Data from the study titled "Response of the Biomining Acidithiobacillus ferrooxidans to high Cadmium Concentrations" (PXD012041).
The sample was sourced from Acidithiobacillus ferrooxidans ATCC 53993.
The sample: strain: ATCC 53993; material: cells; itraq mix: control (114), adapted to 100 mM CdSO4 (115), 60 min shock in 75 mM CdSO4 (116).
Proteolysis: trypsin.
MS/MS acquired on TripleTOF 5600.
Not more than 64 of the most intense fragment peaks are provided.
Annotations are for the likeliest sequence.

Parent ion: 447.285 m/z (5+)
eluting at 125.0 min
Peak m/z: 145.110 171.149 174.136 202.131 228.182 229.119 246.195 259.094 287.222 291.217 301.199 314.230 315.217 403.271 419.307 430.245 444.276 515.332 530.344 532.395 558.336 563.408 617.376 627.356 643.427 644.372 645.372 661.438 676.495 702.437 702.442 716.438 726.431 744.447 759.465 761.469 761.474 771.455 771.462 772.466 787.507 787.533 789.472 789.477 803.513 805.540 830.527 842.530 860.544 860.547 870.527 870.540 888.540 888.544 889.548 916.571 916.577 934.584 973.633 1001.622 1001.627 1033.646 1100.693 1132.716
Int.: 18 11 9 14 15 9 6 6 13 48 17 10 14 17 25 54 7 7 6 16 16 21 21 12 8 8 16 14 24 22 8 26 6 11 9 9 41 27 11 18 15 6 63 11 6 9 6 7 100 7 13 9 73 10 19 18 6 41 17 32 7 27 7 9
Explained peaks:
291.217 y1 +K(itraq4)
563.408 y2 +K(itraq4)
676.495 y3 +L
805.540 y4 +E
403.271 y4(2+)
934.584 y5 +E
1033.646 y6 +V
1132.716 y7 +V
202.131 b1 +(itraq4)-G
315.217 b2 +I
430.245 b3 +D
702.437 b4 +K(itraq4)
789.472 b5 +S
888.540 b6 +V
1001.622 b7 +I
1100.693 b8 +V
787.533 y4-H2O
916.571 y5-H2O
771.462 b5-H2O
870.527 b6-H2O
174.136 a1
287.222 a2
761.474 a5
860.544 a6
973.633 a7
229.119 internal-ID
259.094 internal-EE
515.332 internal-ELK(itraq4)
644.372 internal-EELK(itraq4)
145.110 whole tag
889.548 b6+i
Candidate sequences:
#1 (itraq4)-GIDK(itraq4)SVIVVVEELK(itraq4)K(itraq4) (high, 99%)
Modified residues: an iTRAQ 4-plex tag on the N-terminus, an iTRAQ 4-plex tag on K4, an iTRAQ 4-plex tag on K14 and an iTRAQ 4-plex tag on K15
Molecular formula: C91[13C]12H182N22[15N]4O27
Calculated mass: 2231.3952 Da
Precursor neutral mass: 2231.389 Da